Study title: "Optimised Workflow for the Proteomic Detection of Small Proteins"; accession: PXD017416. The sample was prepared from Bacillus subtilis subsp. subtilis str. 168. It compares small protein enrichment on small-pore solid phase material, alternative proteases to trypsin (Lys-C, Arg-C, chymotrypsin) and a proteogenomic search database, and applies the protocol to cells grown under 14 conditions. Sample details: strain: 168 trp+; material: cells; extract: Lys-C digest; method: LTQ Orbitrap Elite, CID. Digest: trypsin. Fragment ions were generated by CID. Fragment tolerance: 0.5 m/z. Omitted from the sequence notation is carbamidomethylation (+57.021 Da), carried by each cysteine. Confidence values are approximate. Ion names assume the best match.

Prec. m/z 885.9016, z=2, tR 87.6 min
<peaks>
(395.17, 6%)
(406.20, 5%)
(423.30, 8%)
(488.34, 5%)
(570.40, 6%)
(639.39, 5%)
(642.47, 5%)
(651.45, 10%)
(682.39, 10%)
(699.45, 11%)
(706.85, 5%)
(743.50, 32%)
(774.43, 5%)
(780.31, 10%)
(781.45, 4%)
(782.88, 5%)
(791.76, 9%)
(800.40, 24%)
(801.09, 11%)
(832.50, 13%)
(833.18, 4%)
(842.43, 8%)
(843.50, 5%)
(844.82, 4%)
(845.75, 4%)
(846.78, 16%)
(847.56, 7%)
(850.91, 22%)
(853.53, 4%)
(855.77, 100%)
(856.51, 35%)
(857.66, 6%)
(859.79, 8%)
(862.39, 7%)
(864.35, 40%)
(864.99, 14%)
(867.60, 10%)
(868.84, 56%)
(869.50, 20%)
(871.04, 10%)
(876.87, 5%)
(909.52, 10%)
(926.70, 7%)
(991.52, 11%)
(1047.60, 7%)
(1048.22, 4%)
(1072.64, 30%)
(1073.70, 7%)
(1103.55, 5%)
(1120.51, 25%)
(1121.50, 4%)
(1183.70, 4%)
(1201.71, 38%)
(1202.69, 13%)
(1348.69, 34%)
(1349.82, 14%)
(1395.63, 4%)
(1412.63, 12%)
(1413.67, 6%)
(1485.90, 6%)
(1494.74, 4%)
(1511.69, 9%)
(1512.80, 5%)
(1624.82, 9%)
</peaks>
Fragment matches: 395.17 a3, 406.20 b3-NH3, 423.30 b3, 488.34 y4, 570.40 b4, 651.45 y5, 682.39 b5-NH3, 699.45 b5, 706.85 b10^2, 743.50 y11^2, 800.40 y12^2, 862.39 b6, 909.52 y7, 991.52 b7, 1072.64 y8, 1073.70 y8 13C, 1103.55 b8-NH3, 1120.51 b8, 1121.50 b8 13C, 1183.70 y9-H2O, 1201.71 y9, 1202.69 y9 13C, 1348.69 y10, 1349.82 y10 13C, 1395.63 b10-NH3, 1412.63 b10, 1413.67 b10 13C, 1485.90 y11, 1494.74 b11-NH3, 1511.69 b11, 1512.80 b11 13C, 1624.82 b12
Best candidate: (carb)-QNHFEYEEYEVLK (prob. 0.75)
Measured neutral mass: 1769.789 Da